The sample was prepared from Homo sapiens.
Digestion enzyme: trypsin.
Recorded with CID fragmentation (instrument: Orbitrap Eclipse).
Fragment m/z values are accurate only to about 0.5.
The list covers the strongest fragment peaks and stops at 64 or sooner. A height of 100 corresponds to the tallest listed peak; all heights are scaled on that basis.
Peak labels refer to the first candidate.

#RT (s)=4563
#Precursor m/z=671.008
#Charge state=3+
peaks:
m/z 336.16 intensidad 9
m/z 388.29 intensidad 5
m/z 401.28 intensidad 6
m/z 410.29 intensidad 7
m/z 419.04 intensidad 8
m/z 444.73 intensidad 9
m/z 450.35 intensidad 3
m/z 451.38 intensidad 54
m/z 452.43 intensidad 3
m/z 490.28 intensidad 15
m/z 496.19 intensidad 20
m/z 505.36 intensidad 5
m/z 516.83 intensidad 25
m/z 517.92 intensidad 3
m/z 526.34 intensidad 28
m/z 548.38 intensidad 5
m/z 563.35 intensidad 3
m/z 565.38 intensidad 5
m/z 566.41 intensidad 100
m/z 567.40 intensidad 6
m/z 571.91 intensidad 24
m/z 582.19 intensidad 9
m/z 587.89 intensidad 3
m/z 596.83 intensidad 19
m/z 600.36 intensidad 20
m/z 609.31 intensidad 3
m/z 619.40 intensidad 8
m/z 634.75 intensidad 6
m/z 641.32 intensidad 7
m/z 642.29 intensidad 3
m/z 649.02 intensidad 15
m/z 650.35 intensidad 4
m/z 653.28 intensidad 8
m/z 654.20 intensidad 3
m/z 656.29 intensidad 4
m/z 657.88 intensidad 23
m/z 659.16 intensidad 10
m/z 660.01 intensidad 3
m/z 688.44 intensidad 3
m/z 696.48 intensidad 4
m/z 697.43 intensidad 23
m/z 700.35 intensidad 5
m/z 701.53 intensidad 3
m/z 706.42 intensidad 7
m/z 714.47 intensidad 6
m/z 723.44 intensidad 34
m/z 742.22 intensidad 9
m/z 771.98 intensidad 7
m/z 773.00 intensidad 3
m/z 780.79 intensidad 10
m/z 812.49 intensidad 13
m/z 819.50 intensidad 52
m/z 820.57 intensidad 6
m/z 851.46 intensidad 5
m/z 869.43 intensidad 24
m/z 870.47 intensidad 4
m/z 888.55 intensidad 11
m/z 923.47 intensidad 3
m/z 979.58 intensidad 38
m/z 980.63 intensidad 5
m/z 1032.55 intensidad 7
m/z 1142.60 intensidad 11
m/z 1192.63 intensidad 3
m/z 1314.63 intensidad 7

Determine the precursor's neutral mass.
Neutral mass = 3 × (m/z − 1.00728) = 2010.002 Da.

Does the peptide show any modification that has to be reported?
Yep: a TMTpro tag on the N-terminus, carbamidomethylation on C6 and a TMTpro tag on K12.

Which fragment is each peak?
y1 +K(tmtpro) = 451.38, y2 +D = 566.41, y3 +M = 697.43, y4 +D = 812.49, y5 +G = 869.43, y6 +Y = 1032.55, y6++ = 516.83, y7 +C(cam) = 1192.63, y7++ = 596.83, y8++ +L = 653.28, b2 +(tmtpro)-SL = 505.36, b3 +N = 619.40, b4 +S = 706.42, b5 +L = 819.50, b6 +C(cam) = 979.58, b6++ = 490.28, b7 +Y = 1142.60, b7++ = 571.91, b8++ +G = 600.36, b9 +D = 1314.63, b9++ = 657.88, b10++ +M = 723.44, b11++ +D = 780.79, y2-H2O = 548.38, y5-H2O = 851.46, b9-H2O++ = 649.02, b10-H2O++ = 714.47, b11-H2O++ = 771.98, y1 M+1 = 452.43, y2 M+1 = 567.40, b5 M+1 = 820.57, y5 M+1 = 870.47, b6 M+1 = 980.63

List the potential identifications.
(tmtpro)-SLNSLC(cam)YGDMDK(tmtpro)
Chance of being right: 0.99

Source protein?
Copine-3 (CPNE3, O75131), residues 197 to 208.

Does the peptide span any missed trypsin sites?
None were missed.

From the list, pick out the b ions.
b2, b3, b4, b5, b6, b7, b8, b9, b10 and b11.